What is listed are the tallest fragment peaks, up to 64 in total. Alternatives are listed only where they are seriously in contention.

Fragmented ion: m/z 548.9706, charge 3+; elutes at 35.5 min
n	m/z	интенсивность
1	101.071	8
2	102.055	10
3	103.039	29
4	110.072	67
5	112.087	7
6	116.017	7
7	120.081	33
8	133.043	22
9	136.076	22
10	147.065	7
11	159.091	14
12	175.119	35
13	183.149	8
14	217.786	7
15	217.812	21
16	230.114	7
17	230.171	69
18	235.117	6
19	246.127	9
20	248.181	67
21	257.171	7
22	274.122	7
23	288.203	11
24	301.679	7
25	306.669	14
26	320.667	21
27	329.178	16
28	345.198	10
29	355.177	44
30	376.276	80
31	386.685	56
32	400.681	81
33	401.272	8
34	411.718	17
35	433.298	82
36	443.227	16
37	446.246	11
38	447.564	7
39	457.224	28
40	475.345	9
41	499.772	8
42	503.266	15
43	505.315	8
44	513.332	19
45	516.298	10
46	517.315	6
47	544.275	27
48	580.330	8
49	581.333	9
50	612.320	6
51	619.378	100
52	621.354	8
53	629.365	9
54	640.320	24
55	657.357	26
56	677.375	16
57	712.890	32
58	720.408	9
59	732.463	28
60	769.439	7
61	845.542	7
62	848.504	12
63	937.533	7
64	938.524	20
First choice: [TMT6plex]-TDGHC[Carbamidomethyl]LIWGK[TMT6plex]
Est. probability: 99%
Modified residues: a TMT 6/10/11-plex tag on the N-terminus, carbamidomethylation on C5 and a TMT 6/10/11-plex tag on K10 | Elemental formula: C68[13C]8H119N17[15N]2O19S | Calculated monoisotopic mass: 1643.8859 Da | Precursor mass error: +2.4 ppm | Explained intensity: 48% | Backbone bonds with an ion: 8 of 9 | Protein's organism: Rattus norvegicus | Neutral mass: 1643.890 Da
Annotation: 110.072 is imm(H) | 133.043 is imm(C(cam)) | 159.091 is imm(W) | 230.171 is cleaved tag | 246.127 is int(C[Carbamidomethyl]L-CO) | 274.122 is int(C[Carbamidomethyl]L) | 301.679 is y3-NH3++ | 320.667 is b4++ | 376.276 is y1 | 400.681 is b5++ | 433.298 is y2 | 446.246 is b2 | 457.224 is b6++ | 503.266 is b3 | 619.378 is y3 | 640.320 is b4 | 732.463 is y4 | 845.542 is y5

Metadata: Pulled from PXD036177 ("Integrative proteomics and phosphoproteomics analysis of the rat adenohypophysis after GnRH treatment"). Taxon: Rattus norvegicus. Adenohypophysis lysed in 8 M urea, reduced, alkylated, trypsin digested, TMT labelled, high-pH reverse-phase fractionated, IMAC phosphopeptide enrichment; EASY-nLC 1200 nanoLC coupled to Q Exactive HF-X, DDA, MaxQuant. Proteolysis was carried out with trypsin. The fragmentation method was HCD.